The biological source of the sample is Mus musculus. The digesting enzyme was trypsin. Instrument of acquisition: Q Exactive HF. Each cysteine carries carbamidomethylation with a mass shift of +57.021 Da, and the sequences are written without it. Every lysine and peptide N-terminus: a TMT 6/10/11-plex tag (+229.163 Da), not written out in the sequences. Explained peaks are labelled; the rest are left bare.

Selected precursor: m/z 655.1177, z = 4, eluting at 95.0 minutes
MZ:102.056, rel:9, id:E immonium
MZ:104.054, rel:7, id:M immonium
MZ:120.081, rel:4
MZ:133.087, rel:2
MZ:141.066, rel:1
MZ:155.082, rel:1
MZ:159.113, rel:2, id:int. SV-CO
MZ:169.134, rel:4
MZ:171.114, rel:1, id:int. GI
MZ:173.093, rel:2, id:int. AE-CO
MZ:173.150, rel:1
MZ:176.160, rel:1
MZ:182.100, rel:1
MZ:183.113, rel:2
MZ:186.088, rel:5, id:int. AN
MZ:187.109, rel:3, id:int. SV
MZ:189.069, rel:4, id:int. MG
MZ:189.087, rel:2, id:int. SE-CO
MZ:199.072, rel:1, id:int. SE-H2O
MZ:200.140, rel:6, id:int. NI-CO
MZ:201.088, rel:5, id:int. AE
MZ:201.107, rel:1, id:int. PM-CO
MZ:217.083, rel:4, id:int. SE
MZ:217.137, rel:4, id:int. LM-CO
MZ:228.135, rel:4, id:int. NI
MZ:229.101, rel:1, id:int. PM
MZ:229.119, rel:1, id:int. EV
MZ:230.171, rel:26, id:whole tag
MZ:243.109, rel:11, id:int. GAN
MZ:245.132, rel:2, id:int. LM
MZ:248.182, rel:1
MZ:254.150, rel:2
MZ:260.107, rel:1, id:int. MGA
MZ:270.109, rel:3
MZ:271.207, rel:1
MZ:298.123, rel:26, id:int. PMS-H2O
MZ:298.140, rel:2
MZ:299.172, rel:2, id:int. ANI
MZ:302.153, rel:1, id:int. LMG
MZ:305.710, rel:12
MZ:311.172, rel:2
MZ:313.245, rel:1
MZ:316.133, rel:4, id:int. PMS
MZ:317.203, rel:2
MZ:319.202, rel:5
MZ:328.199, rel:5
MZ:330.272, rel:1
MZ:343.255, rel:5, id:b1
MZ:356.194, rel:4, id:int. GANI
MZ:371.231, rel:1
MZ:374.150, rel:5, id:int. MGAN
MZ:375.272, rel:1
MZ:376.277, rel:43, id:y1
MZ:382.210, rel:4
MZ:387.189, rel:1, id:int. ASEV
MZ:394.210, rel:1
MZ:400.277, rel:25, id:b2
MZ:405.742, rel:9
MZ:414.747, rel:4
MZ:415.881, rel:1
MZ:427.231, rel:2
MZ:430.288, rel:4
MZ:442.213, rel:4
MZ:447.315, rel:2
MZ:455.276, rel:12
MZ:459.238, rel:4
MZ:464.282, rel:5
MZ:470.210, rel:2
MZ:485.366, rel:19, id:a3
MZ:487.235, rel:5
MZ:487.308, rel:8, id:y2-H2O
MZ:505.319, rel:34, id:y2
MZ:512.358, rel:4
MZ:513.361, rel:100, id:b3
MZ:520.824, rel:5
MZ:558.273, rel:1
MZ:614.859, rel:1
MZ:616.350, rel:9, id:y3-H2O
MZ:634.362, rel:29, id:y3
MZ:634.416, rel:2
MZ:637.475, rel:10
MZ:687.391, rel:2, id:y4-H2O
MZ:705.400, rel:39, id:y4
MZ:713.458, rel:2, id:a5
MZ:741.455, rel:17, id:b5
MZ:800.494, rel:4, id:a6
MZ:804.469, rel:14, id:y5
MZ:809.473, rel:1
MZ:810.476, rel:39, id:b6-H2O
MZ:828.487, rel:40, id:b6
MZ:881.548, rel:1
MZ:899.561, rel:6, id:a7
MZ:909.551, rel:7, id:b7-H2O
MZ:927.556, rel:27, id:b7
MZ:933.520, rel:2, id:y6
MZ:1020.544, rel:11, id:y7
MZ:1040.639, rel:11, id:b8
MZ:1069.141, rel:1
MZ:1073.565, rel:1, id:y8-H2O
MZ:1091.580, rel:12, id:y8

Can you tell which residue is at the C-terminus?
Lysine, written K.

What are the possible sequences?
LGIPMSVLMGANIASEVAEEK
P(correct): 0.99
Competing matches: nothing close

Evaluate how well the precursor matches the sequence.
Calc. m/z 655.1141, error +5.5 ppm.

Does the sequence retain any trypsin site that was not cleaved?
Missed cleavages: none.

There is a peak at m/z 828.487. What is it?
The annotation at m/z 828.487 is b6, which stands for the first 6 residues (LGIPMS), charge 1+.